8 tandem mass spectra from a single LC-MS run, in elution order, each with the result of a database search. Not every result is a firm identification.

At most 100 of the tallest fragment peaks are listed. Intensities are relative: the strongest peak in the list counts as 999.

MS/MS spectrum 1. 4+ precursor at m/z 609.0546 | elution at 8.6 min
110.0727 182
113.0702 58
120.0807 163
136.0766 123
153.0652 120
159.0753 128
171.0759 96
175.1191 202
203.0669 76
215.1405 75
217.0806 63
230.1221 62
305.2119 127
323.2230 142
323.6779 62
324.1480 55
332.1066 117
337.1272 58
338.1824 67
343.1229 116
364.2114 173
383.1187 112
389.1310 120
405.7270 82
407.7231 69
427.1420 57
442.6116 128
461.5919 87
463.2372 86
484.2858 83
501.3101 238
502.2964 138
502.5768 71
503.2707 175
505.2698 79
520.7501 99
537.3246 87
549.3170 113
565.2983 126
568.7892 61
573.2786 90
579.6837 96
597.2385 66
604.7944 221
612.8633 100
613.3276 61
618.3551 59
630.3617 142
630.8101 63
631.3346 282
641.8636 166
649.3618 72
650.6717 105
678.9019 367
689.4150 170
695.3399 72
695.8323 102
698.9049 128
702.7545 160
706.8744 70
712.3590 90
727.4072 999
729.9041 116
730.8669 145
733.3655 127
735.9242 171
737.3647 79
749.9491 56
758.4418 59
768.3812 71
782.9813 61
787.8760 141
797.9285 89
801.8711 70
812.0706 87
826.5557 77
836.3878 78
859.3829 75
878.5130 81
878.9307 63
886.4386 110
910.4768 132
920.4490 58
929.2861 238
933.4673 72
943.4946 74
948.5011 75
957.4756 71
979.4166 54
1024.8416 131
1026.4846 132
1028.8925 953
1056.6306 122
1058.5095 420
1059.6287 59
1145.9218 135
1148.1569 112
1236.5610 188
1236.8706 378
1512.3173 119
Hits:
1. (+304.21)-EMFAQDHPEVNSLEEVVR - 90%
Mods: a TMTpro tag on the N-terminus
Formula: C99[13C]7H166N26[15N]2O35S
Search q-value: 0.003
Observed mass: 2432.189 Da
Identified fragments: 110.0727 (imm H) | 120.0807 (imm F) | 175.1191 (y1) | 305.2119 (cleaved tag) | 407.7231 (y7-NH3++) | 484.2858 (y4-H2O) | 502.2964 (y4) | 565.2983 (b2) | 573.2786 (b7-H2O++) | 604.7944 (prec-NH3++++) | 613.3276 (y5-H2O) | 630.8101 (b8++) | 631.3346 (y5) | 712.3590 (b3) | 727.4072 (y6-NH3) | 801.8711 (b11++) | 836.3878 (b12-H2O++) | 1026.4846 (b6)

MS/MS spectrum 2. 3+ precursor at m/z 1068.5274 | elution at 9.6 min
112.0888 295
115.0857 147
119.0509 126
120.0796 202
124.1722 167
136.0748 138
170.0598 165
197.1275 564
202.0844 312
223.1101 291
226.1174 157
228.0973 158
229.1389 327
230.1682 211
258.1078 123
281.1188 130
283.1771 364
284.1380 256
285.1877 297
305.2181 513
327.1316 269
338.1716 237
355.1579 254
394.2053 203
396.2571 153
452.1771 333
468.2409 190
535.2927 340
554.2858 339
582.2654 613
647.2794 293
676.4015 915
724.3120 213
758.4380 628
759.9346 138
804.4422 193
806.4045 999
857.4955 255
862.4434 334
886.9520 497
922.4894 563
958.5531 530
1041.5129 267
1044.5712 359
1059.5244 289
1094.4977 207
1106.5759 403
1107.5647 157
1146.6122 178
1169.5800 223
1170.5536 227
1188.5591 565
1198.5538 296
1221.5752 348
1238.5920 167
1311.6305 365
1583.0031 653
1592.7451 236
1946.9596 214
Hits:
1. (+304.21)-EEIM(+15.99)VQGMPQEPVNIEEGDGYSK(+304.21) - 90%
Mods: a TMTpro tag on the N-terminus, oxidation on M4 and a TMTpro tag on K23
Formula: C125[13C]14H221N29[15N]4O48S2
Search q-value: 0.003
Observed mass: 3202.560 Da
Identified fragments: 136.0748 (imm Y) | 355.1579 (internal PQE) | 535.2927 (a2) | 758.4380 (y4) | 806.4045 (y12++) | 922.4894 (b5) | 1041.5129 (y7-H2O) | 1059.5244 (y7) | 1107.5647 (b7) | 1170.5536 (y8-H2O) | 1188.5591 (y8) | 1221.5752 (b8-NH3) | 1238.5920 (b8) | 1592.7451 (b11)

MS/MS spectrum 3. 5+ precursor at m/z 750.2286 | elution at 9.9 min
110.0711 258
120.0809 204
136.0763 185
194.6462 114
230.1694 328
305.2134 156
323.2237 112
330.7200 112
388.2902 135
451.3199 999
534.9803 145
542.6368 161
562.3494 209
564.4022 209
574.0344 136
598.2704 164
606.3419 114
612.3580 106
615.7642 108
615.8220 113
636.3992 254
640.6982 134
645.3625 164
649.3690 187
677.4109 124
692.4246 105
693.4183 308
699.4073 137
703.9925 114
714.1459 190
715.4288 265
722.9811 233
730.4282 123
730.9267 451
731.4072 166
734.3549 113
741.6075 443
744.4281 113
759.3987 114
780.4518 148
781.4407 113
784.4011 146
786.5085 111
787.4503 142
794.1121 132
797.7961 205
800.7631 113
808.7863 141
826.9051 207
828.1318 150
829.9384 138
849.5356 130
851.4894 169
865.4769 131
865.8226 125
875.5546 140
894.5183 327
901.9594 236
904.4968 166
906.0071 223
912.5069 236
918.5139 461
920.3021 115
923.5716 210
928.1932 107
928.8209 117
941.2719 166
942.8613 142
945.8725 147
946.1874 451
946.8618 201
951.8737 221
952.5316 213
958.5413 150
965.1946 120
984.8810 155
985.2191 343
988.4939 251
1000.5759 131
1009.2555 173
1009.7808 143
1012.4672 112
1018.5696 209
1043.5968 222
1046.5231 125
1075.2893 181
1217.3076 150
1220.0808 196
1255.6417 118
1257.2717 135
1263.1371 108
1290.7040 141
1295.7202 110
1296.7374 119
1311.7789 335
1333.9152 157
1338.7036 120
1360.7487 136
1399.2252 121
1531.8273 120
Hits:
1. (+304.21)-QIFGDYK(+304.21)TTIC(+57.02)GK(+304.21)GLSATVTGGQK(+304.21) - 90%
Mods: a TMTpro tag on the N-terminus, a TMTpro tag on K7, carbamidomethylation on C11, a TMTpro tag on K13 and a TMTpro tag on K24
Formula: C142[13C]28H280N34[15N]8O48S
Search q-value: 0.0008
Observed mass: 3746.107 Da
Identified fragments: 120.0809 (imm F) | 136.0763 (imm Y) | 305.2134 (cleaved tag) | 451.3199 (y1) | 562.3494 (y2-NH3) | 636.3992 (y3) | 693.4183 (b3) | 730.9267 (b7++) | 781.4407 (b8++) | 828.1318 (b14+++) | 865.4769 (b5) | 865.8226 (b15+++) | 918.5139 (b17+++) | 985.2191 (b19+++)

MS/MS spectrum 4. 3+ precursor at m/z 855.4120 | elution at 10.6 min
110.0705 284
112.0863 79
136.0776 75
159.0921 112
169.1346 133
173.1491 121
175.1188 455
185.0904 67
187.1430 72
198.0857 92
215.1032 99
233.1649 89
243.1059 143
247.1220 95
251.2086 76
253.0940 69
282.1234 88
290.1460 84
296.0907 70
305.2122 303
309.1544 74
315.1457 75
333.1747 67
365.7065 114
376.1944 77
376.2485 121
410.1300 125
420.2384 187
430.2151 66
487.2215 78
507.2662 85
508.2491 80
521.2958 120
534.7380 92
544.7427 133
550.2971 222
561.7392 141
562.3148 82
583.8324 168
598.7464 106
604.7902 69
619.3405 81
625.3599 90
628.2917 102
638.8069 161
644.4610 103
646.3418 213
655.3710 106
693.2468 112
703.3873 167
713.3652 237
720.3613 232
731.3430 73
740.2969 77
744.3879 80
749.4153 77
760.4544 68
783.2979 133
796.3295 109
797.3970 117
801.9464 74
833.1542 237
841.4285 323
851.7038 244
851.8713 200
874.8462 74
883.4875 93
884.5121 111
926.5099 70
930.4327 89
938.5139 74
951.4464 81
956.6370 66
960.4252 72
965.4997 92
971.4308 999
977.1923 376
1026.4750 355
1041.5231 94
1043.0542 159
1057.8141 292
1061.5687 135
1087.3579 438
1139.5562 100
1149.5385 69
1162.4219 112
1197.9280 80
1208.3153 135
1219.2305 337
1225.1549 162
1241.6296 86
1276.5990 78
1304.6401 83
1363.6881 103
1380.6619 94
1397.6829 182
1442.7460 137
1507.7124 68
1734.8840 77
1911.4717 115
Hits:
1. (+304.21)-DTYGDDPVSNQNIQYFLDR - 99%
Mods: a TMTpro tag on the N-terminus
Formula: C106[13C]7H167N27[15N]2O39
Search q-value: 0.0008
Observed mass: 2563.214 Da
Identified fragments: 112.0863 (imm R-NH3) | 136.0776 (imm Y) | 175.1188 (y1) | 290.1460 (y2) | 305.2122 (cleaved tag) | 420.2384 (b1) | 521.2958 (b2) | 550.2971 (y4) | 713.3652 (y5) | 797.3970 (y13++) | 841.4285 (y6) | 971.4308 (b6) | 1149.5385 (b8-H2O) | 1380.6619 (y11-NH3) | 1397.6829 (y11)

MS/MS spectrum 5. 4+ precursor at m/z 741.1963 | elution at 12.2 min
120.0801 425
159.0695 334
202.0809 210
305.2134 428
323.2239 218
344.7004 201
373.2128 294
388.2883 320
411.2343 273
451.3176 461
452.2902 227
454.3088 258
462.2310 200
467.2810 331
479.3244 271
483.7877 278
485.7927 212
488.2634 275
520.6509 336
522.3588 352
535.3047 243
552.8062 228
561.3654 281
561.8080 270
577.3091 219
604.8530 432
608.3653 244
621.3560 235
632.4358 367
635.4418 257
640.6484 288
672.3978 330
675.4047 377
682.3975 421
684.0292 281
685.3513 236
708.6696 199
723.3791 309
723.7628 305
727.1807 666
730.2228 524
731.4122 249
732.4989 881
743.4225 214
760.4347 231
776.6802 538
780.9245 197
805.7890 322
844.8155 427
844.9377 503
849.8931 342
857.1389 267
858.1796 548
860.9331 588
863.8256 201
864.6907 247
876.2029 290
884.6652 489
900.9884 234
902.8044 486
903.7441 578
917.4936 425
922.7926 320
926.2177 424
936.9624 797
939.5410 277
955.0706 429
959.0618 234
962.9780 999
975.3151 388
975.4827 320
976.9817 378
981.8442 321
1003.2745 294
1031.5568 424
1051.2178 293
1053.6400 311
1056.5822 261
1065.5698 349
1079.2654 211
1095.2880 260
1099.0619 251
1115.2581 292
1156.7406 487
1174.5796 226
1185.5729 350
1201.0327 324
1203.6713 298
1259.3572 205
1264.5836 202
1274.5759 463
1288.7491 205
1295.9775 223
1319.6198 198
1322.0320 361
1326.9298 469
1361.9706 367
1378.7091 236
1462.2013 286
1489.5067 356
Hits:
1. (+304.21)-FLQEVNSLIQK(+304.21)PSHPLAK(+304.21) - 90%
Mods: a TMTpro tag on the N-terminus, a TMTpro tag on K11 and a TMTpro tag on K18
Formula: C118[13C]21H228N28[15N]6O35
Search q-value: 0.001
Observed mass: 2960.756 Da
Identified fragments: 120.0801 (imm F) | 305.2134 (cleaved tag) | 451.3176 (y1) | 452.2902 (b1) | 522.3588 (y2) | 635.4418 (y3) | 675.4047 (b3-H2O) | 732.4989 (y4) | 939.5410 (y6-NH3) | 955.0706 (b11++) | 1053.6400 (y7)

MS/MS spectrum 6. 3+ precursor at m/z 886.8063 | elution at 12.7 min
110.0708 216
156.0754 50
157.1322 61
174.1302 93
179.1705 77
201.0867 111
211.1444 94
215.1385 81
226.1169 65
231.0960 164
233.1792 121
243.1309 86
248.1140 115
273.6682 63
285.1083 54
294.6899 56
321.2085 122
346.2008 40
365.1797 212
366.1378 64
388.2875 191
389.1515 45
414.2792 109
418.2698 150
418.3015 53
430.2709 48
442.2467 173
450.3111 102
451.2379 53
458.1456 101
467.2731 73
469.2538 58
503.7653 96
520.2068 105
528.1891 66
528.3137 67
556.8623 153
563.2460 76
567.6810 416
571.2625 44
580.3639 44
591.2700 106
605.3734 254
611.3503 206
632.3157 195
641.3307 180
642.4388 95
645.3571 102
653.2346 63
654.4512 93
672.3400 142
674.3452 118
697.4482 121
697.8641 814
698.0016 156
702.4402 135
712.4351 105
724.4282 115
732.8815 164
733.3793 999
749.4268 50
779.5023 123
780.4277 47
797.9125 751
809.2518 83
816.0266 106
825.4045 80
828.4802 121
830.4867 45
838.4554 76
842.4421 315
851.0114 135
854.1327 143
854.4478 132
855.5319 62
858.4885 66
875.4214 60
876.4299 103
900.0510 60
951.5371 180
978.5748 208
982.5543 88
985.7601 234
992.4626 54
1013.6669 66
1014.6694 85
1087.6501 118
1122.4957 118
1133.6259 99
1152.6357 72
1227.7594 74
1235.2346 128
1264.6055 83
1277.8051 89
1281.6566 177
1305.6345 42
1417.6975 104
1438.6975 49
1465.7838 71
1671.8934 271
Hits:
1. (+304.21)-RFEETGQELAELLEEEK(+304.21) - 90%
Mods: a TMTpro tag on the N-terminus and a TMTpro tag on K17
Formula: C104[13C]14H190N24[15N]4O40
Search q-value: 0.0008
Observed mass: 2657.397 Da
Identified fragments: 346.2008 (y3-H2O++) | 467.2731 (y5-H2O++) | 503.7653 (b6-H2O++) | 580.3639 (y2) | 632.3157 (b8-H2O++) | 641.3307 (b8++) | 697.8641 (b9++) | 733.3793 (b10++) | 797.9125 (b11++) | 838.4554 (y4) | 854.4478 (b12++) | 951.5371 (y5) | 1264.6055 (b8-NH3) | 1281.6566 (b8) | 1465.7838 (b10)

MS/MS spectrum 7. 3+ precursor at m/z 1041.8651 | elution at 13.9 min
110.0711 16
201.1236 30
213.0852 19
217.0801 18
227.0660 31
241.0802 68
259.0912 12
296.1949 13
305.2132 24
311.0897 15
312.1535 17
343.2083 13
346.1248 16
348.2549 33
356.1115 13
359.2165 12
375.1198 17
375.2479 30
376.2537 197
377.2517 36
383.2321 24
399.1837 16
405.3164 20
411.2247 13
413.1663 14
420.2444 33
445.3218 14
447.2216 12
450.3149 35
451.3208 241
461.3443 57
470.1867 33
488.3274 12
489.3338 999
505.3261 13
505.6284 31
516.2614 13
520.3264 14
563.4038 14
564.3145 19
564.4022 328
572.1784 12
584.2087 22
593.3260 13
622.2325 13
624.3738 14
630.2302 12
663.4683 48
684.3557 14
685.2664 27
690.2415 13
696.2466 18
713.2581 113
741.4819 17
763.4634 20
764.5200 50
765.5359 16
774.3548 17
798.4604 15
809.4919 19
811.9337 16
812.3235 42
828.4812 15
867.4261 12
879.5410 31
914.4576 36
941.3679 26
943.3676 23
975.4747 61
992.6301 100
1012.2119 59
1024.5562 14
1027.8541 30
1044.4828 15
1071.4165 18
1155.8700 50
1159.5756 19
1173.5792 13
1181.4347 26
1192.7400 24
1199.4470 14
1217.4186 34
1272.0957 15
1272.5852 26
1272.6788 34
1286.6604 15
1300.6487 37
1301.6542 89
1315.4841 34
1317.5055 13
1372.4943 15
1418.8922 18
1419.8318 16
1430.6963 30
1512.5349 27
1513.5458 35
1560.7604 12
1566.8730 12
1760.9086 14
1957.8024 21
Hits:
1. (+304.21)-AIPPGC(+57.02)GDEVEEEDESILDTVIK(+304.21) - 90%
Mods: a TMTpro tag on the N-terminus, carbamidomethylation on C6 and a TMTpro tag on K23
Formula: C122[13C]14H221N27[15N]4O49S
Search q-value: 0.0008
Observed mass: 3122.573 Da
Identified fragments: 201.1236 (internal SI) | 217.0801 (internal ES) | 241.0802 (internal EE-H2O) | 259.0912 (internal EE) | 305.2132 (cleaved tag) | 348.2549 (a1) | 376.2537 (b1) | 451.3208 (y1) | 461.3443 (a2) | 489.3338 (b2) | 564.4022 (y2) | 584.2087 (internal PPGC(+57.02)GD) | 663.4683 (y3) | 764.5200 (y4) | 879.5410 (y5) | 992.6301 (y6) | 1192.7400 (y8) | 1300.6487 (b10)

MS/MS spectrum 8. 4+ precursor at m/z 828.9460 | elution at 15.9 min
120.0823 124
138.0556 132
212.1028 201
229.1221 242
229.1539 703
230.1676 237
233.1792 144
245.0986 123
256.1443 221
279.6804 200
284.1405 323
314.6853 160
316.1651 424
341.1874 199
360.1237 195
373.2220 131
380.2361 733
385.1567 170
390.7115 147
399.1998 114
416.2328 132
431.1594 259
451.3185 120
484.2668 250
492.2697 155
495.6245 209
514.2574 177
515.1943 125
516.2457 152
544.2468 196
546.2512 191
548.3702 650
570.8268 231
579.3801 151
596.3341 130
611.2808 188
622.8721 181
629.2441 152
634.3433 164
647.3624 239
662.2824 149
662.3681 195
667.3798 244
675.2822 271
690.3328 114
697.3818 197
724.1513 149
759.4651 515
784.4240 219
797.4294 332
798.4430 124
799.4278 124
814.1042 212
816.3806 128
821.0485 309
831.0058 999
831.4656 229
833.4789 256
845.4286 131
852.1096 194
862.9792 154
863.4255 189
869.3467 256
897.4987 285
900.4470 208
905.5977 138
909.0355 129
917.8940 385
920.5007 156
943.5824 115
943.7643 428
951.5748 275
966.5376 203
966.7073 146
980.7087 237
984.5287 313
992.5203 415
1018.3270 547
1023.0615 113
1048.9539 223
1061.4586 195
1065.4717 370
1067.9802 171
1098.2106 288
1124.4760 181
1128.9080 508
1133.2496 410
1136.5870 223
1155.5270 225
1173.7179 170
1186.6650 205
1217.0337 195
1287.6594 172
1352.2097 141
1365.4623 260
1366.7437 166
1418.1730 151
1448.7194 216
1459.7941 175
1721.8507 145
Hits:
1. (+304.21)-SFGTTVSPWVVPMDALM(+15.99)PFAVPNPK(+304.21) - 50%
2. (+304.21)-SFGTTVSPWVVPM(+15.99)DALMPFAVPNPK(+304.21) - 40%
Observed mass: 3311.755 Da
Identified fragments, assuming the first: 120.0823 (imm F) | 380.2361 (y4++) | 451.3185 (y1) | 548.3702 (y2) | 596.3341 (b3) | 697.3818 (b4) | 759.4651 (y4) | 897.4987 (b6) | 984.5287 (b7)

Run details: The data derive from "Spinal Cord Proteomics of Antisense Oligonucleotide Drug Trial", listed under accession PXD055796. Sample source (organism): Homo sapiens. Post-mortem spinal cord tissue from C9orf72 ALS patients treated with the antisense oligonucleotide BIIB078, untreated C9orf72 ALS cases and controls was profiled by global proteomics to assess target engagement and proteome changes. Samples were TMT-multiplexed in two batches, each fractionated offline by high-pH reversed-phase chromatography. Sample conditions: run type: fraction series; material: spinal cord tissue; extract: high-pH reversed-phase peptide fraction; fraction: 49. Digestion protease: trypsin. MS2 spectra: HCD, acquired on Orbitrap Astral.